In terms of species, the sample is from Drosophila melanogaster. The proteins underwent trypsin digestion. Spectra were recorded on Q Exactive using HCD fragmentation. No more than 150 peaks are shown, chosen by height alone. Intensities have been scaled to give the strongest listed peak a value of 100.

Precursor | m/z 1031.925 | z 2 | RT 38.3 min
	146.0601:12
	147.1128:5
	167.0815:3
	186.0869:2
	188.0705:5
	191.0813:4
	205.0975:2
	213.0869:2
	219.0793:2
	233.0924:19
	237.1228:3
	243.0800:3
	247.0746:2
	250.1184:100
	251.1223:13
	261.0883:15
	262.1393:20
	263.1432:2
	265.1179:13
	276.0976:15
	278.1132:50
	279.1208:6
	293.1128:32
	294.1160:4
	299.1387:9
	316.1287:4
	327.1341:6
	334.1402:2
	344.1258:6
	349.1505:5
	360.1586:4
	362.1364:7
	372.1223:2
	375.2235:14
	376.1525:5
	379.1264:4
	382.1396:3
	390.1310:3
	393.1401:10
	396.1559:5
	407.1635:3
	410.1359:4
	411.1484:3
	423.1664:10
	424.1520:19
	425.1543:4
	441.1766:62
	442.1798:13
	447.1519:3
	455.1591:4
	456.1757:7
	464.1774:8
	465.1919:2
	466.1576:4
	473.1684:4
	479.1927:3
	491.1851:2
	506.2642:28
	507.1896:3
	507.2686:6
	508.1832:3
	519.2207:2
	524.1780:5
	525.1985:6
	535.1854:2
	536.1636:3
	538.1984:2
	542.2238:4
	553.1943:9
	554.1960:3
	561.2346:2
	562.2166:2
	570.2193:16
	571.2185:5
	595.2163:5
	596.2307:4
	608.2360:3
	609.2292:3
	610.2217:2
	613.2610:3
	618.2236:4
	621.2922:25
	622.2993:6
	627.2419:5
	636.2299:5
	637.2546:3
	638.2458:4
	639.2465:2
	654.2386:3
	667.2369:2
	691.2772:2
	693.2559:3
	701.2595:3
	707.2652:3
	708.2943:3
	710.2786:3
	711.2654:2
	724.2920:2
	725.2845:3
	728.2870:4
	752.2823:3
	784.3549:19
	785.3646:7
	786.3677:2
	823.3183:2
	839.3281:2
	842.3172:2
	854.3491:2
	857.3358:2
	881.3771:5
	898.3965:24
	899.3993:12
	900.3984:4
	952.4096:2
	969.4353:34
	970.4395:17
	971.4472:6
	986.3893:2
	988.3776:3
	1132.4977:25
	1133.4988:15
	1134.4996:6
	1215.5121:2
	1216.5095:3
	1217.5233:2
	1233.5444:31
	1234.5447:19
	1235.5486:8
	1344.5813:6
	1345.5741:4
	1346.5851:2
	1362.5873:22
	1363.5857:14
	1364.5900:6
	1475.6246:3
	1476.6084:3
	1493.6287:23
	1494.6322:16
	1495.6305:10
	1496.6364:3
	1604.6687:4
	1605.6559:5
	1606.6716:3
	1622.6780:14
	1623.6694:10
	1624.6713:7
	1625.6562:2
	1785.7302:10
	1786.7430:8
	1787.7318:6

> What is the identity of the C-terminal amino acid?
K, that is, lysine.

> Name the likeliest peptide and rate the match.
NYYEMETYANYDMLDK (prob. 99%)

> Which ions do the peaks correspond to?
mz,ion
147.1128,y1
186.0869,int(AN)
219.0793,int(DM-CO)
237.1228,int(TY-CO)
247.0746,int(DM)
250.1184,a2
251.1223,a2 isotope
261.0883,b2-NH3
262.1393,y2
263.1432,y2 isotope
265.1179,int(TY)
278.1132,b2
293.1128,int(YE)
294.1160,int(YE) isotope
299.1387,int(YY-CO)
327.1341,int(YY)
344.1258,int(MET-H2O)
349.1505,int(YAN)
360.1586,int(DML)
362.1364,int(MET)
372.1223,int(EME-H2O)
375.2235,y3
390.1310,int(EME)
393.1401,int(NYD)
410.1359,int(YDM)
423.1664,b3-H2O
424.1520,b3-NH3
425.1543,b3-NH3 isotope
441.1766,b3
442.1798,b3 isotope
456.1757,int(YYE)
464.1774,int(ANYD)
506.2642,y4
507.2686,y4 isotope
524.1780,int(NYDM)
525.1985,int(METY)
542.2238,a4
553.1943,b4-NH3
554.1960,b4-NH3 isotope
570.2193,b4
571.2185,b4 isotope
621.2922,y5
622.2993,y5 isotope
701.2595,b5
784.3549,y6
785.3646,y6 isotope
786.3677,y6 2nd isotope
881.3771,y7-NH3
898.3965,y7
899.3993,y7 isotope
900.3984,y7 2nd isotope
952.4096,y8-NH3
969.4353,y8
970.4395,y8 isotope
971.4472,y8 2nd isotope
1132.4977,y9
1133.4988,y9 isotope
1134.4996,y9 2nd isotope
1216.5095,y10-NH3
1217.5233,y10-NH3 isotope
1233.5444,y10
1234.5447,y10 isotope
1235.5486,y10 2nd isotope
1344.5813,y11-H2O
1345.5741,y11-H2O isotope
1346.5851,y11-H2O 2nd isotope
1362.5873,y11
1363.5857,y11 isotope
1364.5900,y11 2nd isotope
1475.6246,y12-H2O
1476.6084,y12-NH3
1493.6287,y12
1494.6322,y12 isotope
1495.6305,y12 2nd isotope
1496.6364,y12 3rd isotope
1604.6687,y13-H2O
1605.6559,y13-NH3
1606.6716,y13-NH3 isotope
1622.6780,y13
1623.6694,y13 isotope
1624.6713,y13 2nd isotope
1785.7302,y14
1786.7430,y14 isotope
1787.7318,y14 2nd isotope